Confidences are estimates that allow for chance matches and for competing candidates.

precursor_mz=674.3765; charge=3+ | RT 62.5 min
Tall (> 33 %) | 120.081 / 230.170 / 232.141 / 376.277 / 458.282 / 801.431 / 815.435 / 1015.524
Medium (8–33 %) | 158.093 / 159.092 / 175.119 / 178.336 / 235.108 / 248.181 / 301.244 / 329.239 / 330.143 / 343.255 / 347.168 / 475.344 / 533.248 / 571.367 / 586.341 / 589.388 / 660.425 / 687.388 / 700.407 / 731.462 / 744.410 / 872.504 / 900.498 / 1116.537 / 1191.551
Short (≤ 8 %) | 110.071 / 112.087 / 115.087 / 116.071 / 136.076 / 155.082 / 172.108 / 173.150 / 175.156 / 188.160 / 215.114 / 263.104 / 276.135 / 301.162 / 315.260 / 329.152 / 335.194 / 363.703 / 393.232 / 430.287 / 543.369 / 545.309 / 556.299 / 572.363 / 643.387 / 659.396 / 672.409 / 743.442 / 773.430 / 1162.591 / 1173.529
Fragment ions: 120.081 = F immonium | 230.170 = cleaved tag | 315.260 = a1 | 343.255 = b1 | 376.277 = y1 | 430.287 = a2 | 458.282 = b2 | 475.344 = y2 | 572.363 = y3-17 | 586.341 = b3 | 589.388 = y3 | 659.396 = a4 | 660.425 = y4 | 687.388 = b4 | 731.462 = y5 | 744.410 = b5 | 801.431 = b6 | 872.504 = a7 | 900.498 = b7 | 1015.524 = b8 | 1162.591 = b9
Peptide call: [TMT6plex]-LDQTGGVDFQAANVK[TMT6plex] (very strong, 99%)
PTMs: a TMT 6/10/11-plex tag on the N-terminus and a TMT 6/10/11-plex tag on K15
Chemical formula: C83[13C]8H147N21[15N]2O28
Theoretical neutral mass: 2020.0995 Da
Matched intensity: 48%
Protein match: Titin (TTN, Q8WZ42)
Residues: 13097-13111
Species: Homo sapiens
Neutral mass: 2020.108 Da

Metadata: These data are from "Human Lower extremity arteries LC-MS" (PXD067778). Taxonomy: Homo sapiens. For digestion, trypsin was used. The fragmentation method was HCD, and the measurements were made on TripleTOF 5600.